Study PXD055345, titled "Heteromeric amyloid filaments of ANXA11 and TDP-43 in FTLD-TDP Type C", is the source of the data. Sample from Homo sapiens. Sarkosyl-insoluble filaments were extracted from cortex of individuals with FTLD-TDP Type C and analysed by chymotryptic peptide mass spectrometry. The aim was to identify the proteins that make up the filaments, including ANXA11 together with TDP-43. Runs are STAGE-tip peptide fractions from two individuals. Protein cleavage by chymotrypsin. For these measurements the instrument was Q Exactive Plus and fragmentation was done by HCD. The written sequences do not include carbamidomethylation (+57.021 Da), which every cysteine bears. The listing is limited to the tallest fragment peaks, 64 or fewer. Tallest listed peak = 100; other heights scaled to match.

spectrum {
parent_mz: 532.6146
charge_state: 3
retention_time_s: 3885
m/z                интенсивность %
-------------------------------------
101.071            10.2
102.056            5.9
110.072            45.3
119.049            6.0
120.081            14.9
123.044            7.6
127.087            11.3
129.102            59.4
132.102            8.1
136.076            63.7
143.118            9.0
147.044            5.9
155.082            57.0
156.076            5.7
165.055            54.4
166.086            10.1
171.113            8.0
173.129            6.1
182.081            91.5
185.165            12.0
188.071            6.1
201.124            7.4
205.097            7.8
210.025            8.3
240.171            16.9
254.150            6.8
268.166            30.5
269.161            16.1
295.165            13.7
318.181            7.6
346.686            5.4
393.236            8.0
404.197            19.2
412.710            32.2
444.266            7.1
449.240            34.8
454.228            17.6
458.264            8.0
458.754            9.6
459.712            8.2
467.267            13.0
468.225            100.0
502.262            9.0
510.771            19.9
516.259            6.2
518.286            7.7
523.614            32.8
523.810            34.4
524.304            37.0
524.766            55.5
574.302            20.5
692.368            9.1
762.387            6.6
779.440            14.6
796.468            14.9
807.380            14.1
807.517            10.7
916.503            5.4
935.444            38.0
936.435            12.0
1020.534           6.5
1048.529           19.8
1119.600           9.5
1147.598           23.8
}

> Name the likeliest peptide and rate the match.
RHVNGQDQIVPGLY (secure, 99%)

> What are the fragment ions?
| m/z | ion |
|---|---|
| 468.225 | b8++ |
| 182.081 | y1 |
| 136.076 | Y immonium |
| 155.082 | internal-PG |
| 524.766 | b9++ |
| 110.072 | H immonium |
| 935.444 | b8 |
| 449.240 | y4 |
| 268.166 | internal-PGL |
| 1147.598 | b10 |
| 574.302 | b10++ |
| 1048.529 | b9 |
| 404.197 | b7++ |
| 807.380 | b7 |
| 295.165 | y2 |
| 127.087 | internal-PG-CO |
| 101.071 | Q immonium |
| 1119.600 | a10 |
| 143.118 | internal-GL-CO |
| 459.712 | b8-NH3++ |
| 393.236 | b3 |
| 171.113 | internal-GL |
| 254.150 | internal-VPG |
| 1020.534 | a9 |
| 516.259 | b9-NH3++ |
| 346.686 | b6++ |

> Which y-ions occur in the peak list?
y1, y2 and y4.